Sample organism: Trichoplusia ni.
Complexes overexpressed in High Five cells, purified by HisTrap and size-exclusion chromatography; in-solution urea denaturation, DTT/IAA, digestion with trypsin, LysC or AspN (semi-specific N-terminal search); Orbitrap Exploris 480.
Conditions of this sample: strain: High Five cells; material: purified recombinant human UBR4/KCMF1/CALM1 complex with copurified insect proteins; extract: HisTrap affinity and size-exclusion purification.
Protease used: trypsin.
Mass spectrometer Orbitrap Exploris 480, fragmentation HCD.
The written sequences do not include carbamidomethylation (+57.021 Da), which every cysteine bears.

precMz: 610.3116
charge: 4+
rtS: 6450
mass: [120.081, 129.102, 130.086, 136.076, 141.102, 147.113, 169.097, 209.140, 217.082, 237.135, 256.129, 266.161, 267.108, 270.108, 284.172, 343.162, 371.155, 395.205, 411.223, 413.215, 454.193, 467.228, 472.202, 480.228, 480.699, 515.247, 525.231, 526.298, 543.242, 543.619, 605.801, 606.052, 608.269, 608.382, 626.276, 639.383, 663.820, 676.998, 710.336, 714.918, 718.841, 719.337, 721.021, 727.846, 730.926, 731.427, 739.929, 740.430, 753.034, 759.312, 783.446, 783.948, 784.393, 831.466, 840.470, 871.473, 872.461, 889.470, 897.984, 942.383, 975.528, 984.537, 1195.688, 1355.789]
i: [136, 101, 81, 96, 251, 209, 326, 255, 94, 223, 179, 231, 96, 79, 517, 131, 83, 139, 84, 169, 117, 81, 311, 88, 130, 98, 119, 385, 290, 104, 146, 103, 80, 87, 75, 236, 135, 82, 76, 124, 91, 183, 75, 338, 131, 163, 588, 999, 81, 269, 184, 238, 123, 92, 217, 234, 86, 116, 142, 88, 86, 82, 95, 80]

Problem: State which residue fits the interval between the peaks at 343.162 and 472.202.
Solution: The observed gap, 129.040, agrees with the residue mass of glutamate (E), 129.043.

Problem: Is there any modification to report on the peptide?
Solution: No.

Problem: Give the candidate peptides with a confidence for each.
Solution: PASSEATDNSPIRQIMTIIEHK (very strong)

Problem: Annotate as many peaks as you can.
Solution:
m/z 147.113: y1 +K
m/z 284.172: y2 +H
m/z 413.215: y3 +E
m/z 526.298: y4 +I
m/z 639.383: y5 +I
m/z 740.430: y6 +T
m/z 871.473: y7 +M
m/z 739.929: y12^2
m/z 783.446: y13^2 +S
m/z 840.470: y14^2 +N
m/z 897.984: y15^2 +D
m/z 169.097: b2 +PA
m/z 256.129: b3 +S
m/z 343.162: b4 +S
m/z 472.202: b5 +E
m/z 543.242: b6 +A
m/z 759.312: b8 +TD
m/z 663.820: b13^2
m/z 727.846: b14^2 +Q
m/z 784.393: b15^2 +I
m/z 129.102: y1-18
m/z 130.086: y1-17
m/z 266.161: y2-18
m/z 395.205: y3-18
m/z 730.926: y12-18^2
m/z 831.466: y14-18^2
m/z 889.470: y15-17^2
m/z 454.193: b5-18
m/z 525.231: b6-18
m/z 626.276: b7-18
m/z 942.383: b10-18
m/z 718.841: b14-18^2
m/z 719.337: b14-17^2
m/z 141.102: a2
m/z 515.247: a6
m/z 606.052: parent-17^4
m/z 217.082: internal-SE
m/z 267.108: internal-EH
m/z 731.427: y12-18^2 isotope
m/z 783.948: y13^2 isotope

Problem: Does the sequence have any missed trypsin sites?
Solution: 1, located after R13.

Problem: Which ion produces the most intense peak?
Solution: The peak at m/z 740.430 is the ion y6, which here means the last 6 residues (TIIEHK), charge 1+.